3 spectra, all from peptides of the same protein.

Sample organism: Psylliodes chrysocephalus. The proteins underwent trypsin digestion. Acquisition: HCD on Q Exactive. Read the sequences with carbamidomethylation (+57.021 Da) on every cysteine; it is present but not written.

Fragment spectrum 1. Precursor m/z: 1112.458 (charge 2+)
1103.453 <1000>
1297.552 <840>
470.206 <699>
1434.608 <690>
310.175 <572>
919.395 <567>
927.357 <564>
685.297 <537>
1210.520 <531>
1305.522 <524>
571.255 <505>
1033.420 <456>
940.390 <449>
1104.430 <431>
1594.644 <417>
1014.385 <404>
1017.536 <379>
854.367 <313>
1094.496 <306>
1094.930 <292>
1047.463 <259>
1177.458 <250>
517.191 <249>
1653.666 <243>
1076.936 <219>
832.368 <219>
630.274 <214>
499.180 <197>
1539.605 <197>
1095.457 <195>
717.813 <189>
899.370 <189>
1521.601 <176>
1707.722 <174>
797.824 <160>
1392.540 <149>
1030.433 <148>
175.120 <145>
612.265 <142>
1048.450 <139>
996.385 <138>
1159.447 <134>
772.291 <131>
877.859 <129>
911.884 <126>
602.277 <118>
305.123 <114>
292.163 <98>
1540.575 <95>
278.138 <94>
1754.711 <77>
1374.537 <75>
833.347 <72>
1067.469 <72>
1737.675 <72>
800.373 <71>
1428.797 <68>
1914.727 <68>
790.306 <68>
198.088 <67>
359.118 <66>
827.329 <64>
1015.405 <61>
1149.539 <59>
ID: ASGEGDLCHSYQSFNTCYK
Certainty: 99%
Ions assigned: y2 = 310.175; y3 = 470.206; y4 = 571.255; y5 = 685.297; y6 = 832.368; y7 = 919.395; y8 = 1047.463; y9 = 1210.520; y10 = 1297.552; y11 = 1434.608; y11^2 = 717.813; y12 = 1594.644; y12^2 = 797.824; y13 = 1707.722; y13^2 = 854.367; y14^2 = 911.884; y15^2 = 940.390; y17^2 = 1033.420; y18^2 = 1076.936; b6 = 517.191; b7 = 630.274; b8 = 790.306; b9 = 927.357; b10 = 1014.385; b11 = 1177.458; b12 = 1305.522; b13 = 1392.540; b14 = 1539.605; b15 = 1653.666; b15^2 = 827.329; b16 = 1754.711; b16^2 = 877.859; b17 = 1914.727; y2-H2O = 292.163; y8-NH3 = 1030.433; b3-H2O = 198.088; b6-H2O = 499.180; b7-H2O = 612.265; b8-H2O = 772.291; b10-H2O = 996.385; b11-H2O = 1159.447; b13-H2O = 1374.537; b14-H2O = 1521.601; b16-NH3 = 1737.675; a7 = 602.277; a9 = 899.370; p-H2O^2 = 1103.453; int. GEGD = 359.118

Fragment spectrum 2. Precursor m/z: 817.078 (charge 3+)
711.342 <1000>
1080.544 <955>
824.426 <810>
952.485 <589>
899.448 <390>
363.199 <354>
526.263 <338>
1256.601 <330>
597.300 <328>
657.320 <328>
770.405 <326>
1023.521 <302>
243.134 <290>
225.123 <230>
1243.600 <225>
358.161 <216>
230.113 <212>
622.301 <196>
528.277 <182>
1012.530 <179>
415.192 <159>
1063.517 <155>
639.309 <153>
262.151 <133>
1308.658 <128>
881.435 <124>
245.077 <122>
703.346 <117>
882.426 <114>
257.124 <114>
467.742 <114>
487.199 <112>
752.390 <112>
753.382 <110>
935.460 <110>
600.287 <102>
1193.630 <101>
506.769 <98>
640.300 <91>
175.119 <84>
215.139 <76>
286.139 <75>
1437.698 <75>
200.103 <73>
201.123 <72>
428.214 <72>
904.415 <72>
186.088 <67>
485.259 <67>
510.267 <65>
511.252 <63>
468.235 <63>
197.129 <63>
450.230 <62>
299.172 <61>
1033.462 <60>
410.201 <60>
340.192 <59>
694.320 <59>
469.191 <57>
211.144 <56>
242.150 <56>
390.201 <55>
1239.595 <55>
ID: TQGQLEIEIEDLGAQLNAYTSR
Certainty: 99%
Ions assigned: y1 = 175.119; y2 = 262.151; y3 = 363.199; y4 = 526.263; y5 = 597.300; y6 = 711.342; y7 = 824.426; y8 = 952.485; y9 = 1023.521; y10 = 1080.544; y11 = 1193.630; y12 = 1308.658; y13 = 1437.698; b2 = 230.113; b4 = 415.192; b5 = 528.277; b6 = 657.320; b7 = 770.405; b8 = 899.448; b9 = 1012.530; b11 = 1256.601; y6-NH3 = 694.320; y8-NH3 = 935.460; y8-H2O^2 = 467.742; y8-NH3^2 = 468.235; y10-NH3 = 1063.517; b5-H2O = 510.267; b5-NH3 = 511.252; b6-H2O = 639.309; b6-NH3 = 640.300; b7-H2O = 752.390; b7-NH3 = 753.382; b8-H2O = 881.435; b8-NH3 = 882.426; int. QG = 186.088; int. AQ = 200.103; int. LE-CO = 215.139; int. LE-H2O = 225.123; int. QL = 242.150; int. LE = 243.134; int. ED = 245.077; int. GAQ = 257.124; int. DLG = 286.139; int. GQL = 299.172; int. IED = 358.161; int. GQLE = 428.214; int. LEIE = 485.259

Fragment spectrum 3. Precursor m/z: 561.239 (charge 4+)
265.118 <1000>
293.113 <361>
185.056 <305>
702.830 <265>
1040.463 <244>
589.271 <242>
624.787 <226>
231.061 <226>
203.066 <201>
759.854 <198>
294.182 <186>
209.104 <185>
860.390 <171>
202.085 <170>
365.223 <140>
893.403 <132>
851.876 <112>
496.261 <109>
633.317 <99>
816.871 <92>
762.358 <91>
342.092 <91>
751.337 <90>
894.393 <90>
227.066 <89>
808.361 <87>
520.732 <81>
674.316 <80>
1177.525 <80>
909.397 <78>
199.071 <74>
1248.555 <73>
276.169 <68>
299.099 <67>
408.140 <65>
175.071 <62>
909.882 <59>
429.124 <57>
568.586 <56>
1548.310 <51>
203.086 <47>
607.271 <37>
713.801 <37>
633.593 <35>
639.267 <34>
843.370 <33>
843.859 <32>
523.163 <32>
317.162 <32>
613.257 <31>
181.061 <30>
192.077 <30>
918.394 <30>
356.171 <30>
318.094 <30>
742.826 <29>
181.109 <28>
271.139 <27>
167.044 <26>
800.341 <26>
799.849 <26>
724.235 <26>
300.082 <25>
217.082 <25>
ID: YEDDSNNGVAHFMEHMAFK
Certainty: 99%
Ions assigned: y2 = 294.182; y3 = 365.223; y4 = 496.261; y5 = 633.317; y5^2 = 317.162; y6 = 762.358; y7 = 893.403; y8 = 1040.463; y8^2 = 520.732; y9 = 1177.525; y9^2 = 589.271; y10 = 1248.555; y10^2 = 624.787; y11^2 = 674.316; y12^2 = 702.830; y13^2 = 759.854; y14^2 = 816.871; y15^2 = 860.390; b2 = 293.113; b3 = 408.140; b4 = 523.163; b6 = 724.235; y2-H2O = 276.169; y13-NH3^2 = 751.337; y14-NH3^2 = 808.361; y15-NH3^2 = 851.876; y16-NH3^2 = 909.397; a2 = 265.118; int. DS-CO = 175.071; int. AH-CO = 181.109; int. DS-H2O = 185.056; int. DS = 203.066; int. MA = 203.086; int. AH = 209.104; int. DD = 231.061; int. NGV = 271.139; int. DDS-H2O = 300.082; int. DDS = 318.094; int. AHF = 356.171

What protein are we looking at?
Mitochondrial-processing peptidase subunit beta (PSYICH_LOCUS8300, A0A9P0CSJ0).

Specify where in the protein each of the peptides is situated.
YEDDSNNGVAHFMEHMAFK (80-98), TQGQLEIEIEDLGAQLNAYTSR (104-125), ASGEGDLCHSYQSFNTCYK (329-347).

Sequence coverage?
Covered: 60 of 430 residues = 14%.